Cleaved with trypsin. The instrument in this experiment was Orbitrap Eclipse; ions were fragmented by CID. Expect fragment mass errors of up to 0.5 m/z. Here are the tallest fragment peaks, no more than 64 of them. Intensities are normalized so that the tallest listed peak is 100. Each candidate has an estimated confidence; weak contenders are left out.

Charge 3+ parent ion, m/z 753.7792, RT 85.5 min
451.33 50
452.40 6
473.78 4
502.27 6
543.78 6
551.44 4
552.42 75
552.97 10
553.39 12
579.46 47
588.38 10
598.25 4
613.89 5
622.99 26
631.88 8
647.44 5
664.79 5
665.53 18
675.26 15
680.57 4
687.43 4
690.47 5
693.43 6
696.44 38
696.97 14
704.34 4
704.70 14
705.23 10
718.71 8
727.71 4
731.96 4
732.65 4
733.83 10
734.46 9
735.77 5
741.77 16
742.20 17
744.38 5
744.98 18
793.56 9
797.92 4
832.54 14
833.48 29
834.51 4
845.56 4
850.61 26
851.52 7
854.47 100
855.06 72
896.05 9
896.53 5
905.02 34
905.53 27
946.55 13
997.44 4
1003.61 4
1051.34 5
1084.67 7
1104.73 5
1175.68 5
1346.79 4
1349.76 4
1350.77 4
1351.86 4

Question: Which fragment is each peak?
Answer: b(15)(2+) 854.47, y(2) 552.42, y(1) 451.33, b(10)-H2O(2+) 579.46, b(12)-H2O(2+) 696.44, b(16)(2+) 905.02, b(6) 833.48, y(5) 850.61, b(11)-H2O(2+) 622.99, y(3) 665.53, y(5)-H2O 832.54, b(7) 946.55, b(10)(2+) 588.38, b(13)(2+) 733.83, b(9)(2+) 552.97, y(4) 793.56, b(16)-H2O(2+) 896.05, b(5) 734.46, b(11)(2+) 631.88, y(5) isotope 851.52, y(7) 1084.67, b(8)(2+) 502.27, y(1) isotope 452.40, b(9) 1104.73, b(10) 1175.68, y(3)-H2O 647.44, b(14)(2+) 797.92, b(6) isotope 834.51, b(15)-H2O(2+) 845.56, b(8) 1003.61

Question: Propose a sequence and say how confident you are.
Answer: [+304.2071]-GATTVVLGTASFGQLTK[+304.2071]
Certainty: firm